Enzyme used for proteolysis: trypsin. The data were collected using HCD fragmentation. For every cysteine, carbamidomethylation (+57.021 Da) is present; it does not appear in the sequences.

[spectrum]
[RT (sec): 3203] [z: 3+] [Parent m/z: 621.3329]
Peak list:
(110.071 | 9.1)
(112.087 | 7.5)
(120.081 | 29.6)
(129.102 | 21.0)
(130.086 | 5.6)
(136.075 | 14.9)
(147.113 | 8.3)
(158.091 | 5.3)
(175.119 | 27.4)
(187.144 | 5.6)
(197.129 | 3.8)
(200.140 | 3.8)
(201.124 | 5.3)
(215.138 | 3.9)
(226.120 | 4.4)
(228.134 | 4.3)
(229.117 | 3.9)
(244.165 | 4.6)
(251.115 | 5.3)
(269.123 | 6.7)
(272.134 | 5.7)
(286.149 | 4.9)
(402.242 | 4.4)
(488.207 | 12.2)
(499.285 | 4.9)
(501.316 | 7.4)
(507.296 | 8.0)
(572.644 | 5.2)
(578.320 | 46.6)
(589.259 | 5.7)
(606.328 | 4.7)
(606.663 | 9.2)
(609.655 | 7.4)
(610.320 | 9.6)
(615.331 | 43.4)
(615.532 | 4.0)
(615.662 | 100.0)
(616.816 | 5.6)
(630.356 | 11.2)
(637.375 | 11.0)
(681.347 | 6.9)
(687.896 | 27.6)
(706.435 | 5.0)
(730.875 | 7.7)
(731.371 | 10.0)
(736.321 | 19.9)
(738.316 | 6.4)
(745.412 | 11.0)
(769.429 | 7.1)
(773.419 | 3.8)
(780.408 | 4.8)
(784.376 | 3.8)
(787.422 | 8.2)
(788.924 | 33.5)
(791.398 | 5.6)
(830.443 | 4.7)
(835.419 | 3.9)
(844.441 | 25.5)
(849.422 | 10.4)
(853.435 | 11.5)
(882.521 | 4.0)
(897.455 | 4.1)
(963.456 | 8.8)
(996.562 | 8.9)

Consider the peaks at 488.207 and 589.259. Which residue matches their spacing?
Measured gap 101.052 versus residue mass 101.048: a match to threonine (T).

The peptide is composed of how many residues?
The peptide is 15 residues long.

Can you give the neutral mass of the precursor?
1860.977 Da, which is the difference m/z − 1.00728 multiplied by 3.

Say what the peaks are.
175.119 y1 +R
402.242 y3 +LN
501.316 y4 +V
630.356 y5 +E
507.296 y8^2 +NLR
637.375 y10^2 +FI
687.896 y11^2 +T
745.412 y12^2 +D
788.924 y13^2 +S
578.320 y14^3 +R
286.149 b2 +ER
488.207 b4 +SD
589.259 b5 +T
736.321 b6 +F
849.422 b7 +I
963.456 b8 +N
616.816 b10^2 +LR
681.347 b11^2 +E
730.875 b12^2 +V
787.422 b13^2 +L
844.441 b14^2 +N
158.091 y1-17
272.134 y2-17
769.429 y6-17
882.521 y7-17
996.562 y8-17
780.408 y13-17^2
269.123 b2-17
615.331 precursor-18^3
615.662 precursor-17^3
200.140 int(IN-28)
201.124 int(EV-28)
228.134 int(IN)
229.117 int(EV)
112.087 imm. R-17
120.081 imm. F
731.371 b12^2+i

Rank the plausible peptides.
{"ERSDTFINLREVLNR": 0.99}